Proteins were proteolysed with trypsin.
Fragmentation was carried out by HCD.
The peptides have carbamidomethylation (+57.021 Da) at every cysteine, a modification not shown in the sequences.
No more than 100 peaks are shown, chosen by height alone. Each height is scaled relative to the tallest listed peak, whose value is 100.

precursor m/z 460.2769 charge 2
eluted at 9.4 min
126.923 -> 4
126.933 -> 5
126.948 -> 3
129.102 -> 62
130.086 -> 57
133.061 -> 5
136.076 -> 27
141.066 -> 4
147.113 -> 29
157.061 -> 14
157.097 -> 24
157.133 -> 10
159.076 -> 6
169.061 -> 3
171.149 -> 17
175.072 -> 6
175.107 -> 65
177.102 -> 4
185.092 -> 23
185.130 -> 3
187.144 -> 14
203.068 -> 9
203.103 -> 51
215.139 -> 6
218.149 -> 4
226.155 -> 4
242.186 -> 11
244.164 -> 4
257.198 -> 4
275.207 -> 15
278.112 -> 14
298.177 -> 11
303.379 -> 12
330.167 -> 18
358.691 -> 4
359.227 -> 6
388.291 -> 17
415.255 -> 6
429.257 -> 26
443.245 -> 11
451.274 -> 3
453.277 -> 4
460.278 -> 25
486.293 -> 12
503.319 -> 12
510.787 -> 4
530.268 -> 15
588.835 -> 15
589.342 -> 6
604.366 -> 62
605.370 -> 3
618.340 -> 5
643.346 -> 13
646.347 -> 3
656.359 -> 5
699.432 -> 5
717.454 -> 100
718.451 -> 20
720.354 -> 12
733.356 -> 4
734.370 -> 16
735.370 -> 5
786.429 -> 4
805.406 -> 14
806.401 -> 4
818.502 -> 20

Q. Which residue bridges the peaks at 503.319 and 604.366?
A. Spacing 101.047 -> threonine (T), residue mass 101.048.

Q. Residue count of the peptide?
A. It has 8 residues.

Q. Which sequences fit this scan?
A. TTLTDLKK - 0.99

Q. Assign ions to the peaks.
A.
- 129.102: y1-H2O
- 130.086: y1-NH3
- 147.113: y1
- 175.107: a2
- 185.092: b2-H2O
- 187.144: TL-CO internal
- 203.103: b2
- 215.139: TL internal
- 242.186: LK internal
- 257.198: y2-H2O
- 275.207: y2
- 298.177: b3-H2O
- 330.167: LTD internal
- 359.227: y6^2
- 388.291: y3
- 451.274: prec-H2O^2
- 460.278: prec^2
- 486.293: y4-NH3
- 503.319: y4
- 604.366: y5
- 605.370: y5 isotope
- 699.432: y6-H2O
- 717.454: y6
- 718.451: y6 isotope
- 818.502: y7